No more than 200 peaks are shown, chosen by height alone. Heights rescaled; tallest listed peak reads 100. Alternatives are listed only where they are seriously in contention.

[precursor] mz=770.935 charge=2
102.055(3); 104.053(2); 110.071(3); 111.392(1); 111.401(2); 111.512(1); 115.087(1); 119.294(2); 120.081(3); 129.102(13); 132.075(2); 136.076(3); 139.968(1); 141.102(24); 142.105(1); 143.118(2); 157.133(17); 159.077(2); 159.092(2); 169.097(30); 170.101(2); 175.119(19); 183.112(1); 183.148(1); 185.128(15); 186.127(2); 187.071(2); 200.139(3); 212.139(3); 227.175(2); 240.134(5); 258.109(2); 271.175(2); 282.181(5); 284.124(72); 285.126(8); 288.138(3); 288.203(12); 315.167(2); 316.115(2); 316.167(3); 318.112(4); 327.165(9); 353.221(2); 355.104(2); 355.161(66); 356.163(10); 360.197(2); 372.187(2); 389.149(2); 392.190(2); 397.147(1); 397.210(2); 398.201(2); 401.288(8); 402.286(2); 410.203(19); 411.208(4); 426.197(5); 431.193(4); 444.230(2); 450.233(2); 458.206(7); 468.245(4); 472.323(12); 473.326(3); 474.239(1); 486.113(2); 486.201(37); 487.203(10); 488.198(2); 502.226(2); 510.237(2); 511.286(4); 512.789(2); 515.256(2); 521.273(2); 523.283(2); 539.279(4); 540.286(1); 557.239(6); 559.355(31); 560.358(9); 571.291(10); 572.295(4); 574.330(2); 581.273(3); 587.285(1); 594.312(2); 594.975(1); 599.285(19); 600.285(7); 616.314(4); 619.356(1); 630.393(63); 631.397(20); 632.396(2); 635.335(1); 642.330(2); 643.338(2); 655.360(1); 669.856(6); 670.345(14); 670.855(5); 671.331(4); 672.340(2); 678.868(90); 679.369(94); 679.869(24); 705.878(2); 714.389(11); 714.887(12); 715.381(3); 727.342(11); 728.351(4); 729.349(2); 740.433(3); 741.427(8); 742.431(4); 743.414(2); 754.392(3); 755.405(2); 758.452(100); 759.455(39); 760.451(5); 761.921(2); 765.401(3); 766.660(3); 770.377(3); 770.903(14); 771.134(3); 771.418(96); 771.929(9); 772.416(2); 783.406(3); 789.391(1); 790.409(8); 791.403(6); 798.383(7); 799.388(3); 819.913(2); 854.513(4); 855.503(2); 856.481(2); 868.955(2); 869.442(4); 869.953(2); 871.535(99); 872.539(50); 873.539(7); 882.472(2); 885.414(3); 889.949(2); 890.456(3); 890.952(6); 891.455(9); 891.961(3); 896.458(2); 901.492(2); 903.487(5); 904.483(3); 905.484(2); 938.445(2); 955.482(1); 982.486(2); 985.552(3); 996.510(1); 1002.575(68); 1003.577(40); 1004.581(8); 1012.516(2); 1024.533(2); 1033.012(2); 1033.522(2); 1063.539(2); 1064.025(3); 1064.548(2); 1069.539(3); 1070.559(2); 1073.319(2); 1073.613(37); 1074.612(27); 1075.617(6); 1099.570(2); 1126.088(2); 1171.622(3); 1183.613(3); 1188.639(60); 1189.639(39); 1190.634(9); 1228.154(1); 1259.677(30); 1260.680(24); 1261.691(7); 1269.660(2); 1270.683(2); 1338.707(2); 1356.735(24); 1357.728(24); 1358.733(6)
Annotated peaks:
ion	m/z
y1	175.12
y2	288.20
y3	401.29
y4	472.32
y5	559.36
y6	630.39
y7	758.45
y8	871.54
y9	1002.58
y10	1073.61
y11	1188.64
y12	1259.68
y13	1356.74
y13++	678.87
y14++	714.39
b2	185.13
b3	282.18
b4	353.22
b5	468.25
b6	539.28
b8	783.41
b11	1069.54
y2-NH3	271.18
y7-H2O	740.43
y7-NH3	741.43
y8-NH3	854.51
y9-NH3	985.55
y11-NH3	1171.62
y13-H2O	1338.71
y13-H2O++	669.86
y14-NH3++	705.88
b5-H2O	450.23
b6-H2O	521.27
b8-H2O	765.40
a2	157.13
a6	511.29
prec-H2O++	761.92
int(AP-CO)	141.10
int(AS)	159.08
int(AP)	169.10
int(AD)	187.07
int(IL)	227.18
int(APA)	240.13
int(ADA)	258.11
int(PAD)	284.12
int(AML)	316.17
int(DAM)	318.11
int(APAD)	355.16
int(ADAM)	389.15
int(DAML)	431.19
int(AMLQ)	444.23
int(PADAM)	486.20
int(PADAML)	599.29
imm M	104.05
int(AP-CO) iso1	142.11
int(AP) iso1	170.10
int(PAD) iso1	285.13
int(APAD) iso1	356.16
y4 iso1	473.33
int(PADAM) iso1	487.20
b6 iso1	540.29
y5 iso1	560.36
int(PADAML) iso1	600.29
y6 iso1	631.40
y6 iso2	632.40
y13++ iso1	679.37
y13++ iso2	679.87
y14++ iso1	714.89
y7-NH3 iso1	742.43
y7 iso1	759.46
y7 iso2	760.45
y8 iso1	872.54
y8 iso2	873.54
y9 iso1	1003.58
y9 iso2	1004.58
y10 iso1	1074.61
y10 iso2	1075.62
y11 iso1	1189.64
y11 iso2	1190.63
y12 iso1	1260.68
y12 iso2	1261.69
y13 iso1	1357.73
y13 iso2	1358.73
Sequence: IAPADAMLQASAILR - probable, 90%
Elemental formula: C67H117N19O20S; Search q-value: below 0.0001; From protein: DNA-directed RNA polymerase subunit alpha (rpoA, B2UL53); Order not fixed by the main ion series: none

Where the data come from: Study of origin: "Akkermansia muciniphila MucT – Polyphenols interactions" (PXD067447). The specimen is from Akkermansia muciniphila ATCC BAA-835. Experimental condition: strain: MucT (ATCC BAA-835); material: cells; medium: basal medium; treatment: vehicle control; time: 21 h. The protease here was trypsin. Acquired on Orbitrap Exploris 480 with HCD.